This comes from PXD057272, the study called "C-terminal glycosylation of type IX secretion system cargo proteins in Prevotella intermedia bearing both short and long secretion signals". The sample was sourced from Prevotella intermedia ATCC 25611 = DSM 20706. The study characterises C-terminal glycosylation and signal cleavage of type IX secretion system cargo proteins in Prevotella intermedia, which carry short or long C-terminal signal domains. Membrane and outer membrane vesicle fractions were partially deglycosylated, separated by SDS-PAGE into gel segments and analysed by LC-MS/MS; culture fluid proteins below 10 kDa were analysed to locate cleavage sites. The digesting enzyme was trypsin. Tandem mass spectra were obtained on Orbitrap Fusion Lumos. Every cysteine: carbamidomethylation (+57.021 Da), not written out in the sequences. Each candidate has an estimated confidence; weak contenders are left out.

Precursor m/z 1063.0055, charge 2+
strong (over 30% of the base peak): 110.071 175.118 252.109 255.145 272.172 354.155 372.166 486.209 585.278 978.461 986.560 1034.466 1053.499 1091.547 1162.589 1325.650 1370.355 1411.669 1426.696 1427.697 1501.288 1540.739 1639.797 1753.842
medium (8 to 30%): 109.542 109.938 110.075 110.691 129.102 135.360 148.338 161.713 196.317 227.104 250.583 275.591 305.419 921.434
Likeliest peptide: unidentified
Precursor neutral mass: 2123.996 Da